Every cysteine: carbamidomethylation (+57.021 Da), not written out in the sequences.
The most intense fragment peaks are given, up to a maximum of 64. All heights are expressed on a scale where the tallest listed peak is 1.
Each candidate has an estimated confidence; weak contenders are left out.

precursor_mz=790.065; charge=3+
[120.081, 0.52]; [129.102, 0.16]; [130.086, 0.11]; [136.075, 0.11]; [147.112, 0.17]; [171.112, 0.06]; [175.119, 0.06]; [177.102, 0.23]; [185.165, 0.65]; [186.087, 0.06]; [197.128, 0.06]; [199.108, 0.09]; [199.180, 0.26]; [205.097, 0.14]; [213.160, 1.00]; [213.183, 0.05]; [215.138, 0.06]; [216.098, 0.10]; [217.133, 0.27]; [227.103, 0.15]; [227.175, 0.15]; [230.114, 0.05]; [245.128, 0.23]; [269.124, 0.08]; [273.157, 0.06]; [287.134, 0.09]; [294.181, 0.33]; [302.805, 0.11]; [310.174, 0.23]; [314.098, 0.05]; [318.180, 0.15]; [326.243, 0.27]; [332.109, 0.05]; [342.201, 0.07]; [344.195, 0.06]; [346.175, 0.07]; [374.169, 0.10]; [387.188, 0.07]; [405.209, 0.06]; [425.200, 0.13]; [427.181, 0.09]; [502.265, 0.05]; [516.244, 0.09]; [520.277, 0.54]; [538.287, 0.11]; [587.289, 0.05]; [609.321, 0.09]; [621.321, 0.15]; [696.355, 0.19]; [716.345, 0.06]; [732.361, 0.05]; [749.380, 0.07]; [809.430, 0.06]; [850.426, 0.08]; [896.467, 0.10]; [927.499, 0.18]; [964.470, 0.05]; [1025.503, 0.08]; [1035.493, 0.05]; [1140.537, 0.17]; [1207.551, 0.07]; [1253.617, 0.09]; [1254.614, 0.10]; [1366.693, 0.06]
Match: GFIANTLTPFVGDANTQTPEFK [0.99]
Mods: none
Molecular formula: C108H162N26O34
Theoretical neutral mass: 2367.1747 Da
Matched intensity: 37%
Cleavages seen: 10 of 21
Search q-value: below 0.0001
Source protein: Formate dehydrogenase-O, major subunit (fdoG, B4F0S4)
Precursor neutral mass: 2367.173 Da
Order not shown by the fragments: G1-F2, A4-V11, G12-A14, P19-E20
Ion assignments: 147.112 [y1 +K]; 294.181 [y2 +F]; 520.277 [y4 +PE]; 621.321 [y5 +T]; 749.380 [y6 +Q]; 850.426 [y7 +T]; 964.470 [y8 +N]; 1207.551 [y11 +GDA]; 205.097 [b2 +GF]; 318.180 [b3 +I]; 129.102 [y1-H2O]; 130.086 [y1-NH3]; 405.209 [y3-H2O]; 502.265 [y4-H2O]; 732.361 [y6-NH3]; 177.102 [a2]; 269.124 [internal-ANT-H2O]; 287.134 [internal-ANT]; 344.195 [internal-PFV]; 346.175 [internal-TPF]; 374.169 [internal-PEF]; 516.244 [internal-PFVGD]; 120.081 [imm(F)]
Probably mixed in: VLLLDESLSALDYK, charge 2, m/z 789.94; its peaks: 213.160 [b2]; 310.174 [y2]; 326.243 [b3]; 425.200 [y3]; 538.287 [y4]; 609.321 [y5]; 696.355 [y6]; 896.467 [y8]; 1140.537 [y10]; 1253.617 [y11]

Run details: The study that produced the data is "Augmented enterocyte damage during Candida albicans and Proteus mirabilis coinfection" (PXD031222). Species in the dataset: Candida albicans and Proteus mirabilis HI4320. Sample details: strain: HI4320; medium: KBM cell culture medium; treatment: none (unconditioned medium); time: 5 h. The protease here was trypsin. The measurements were made on Q Exactive HF.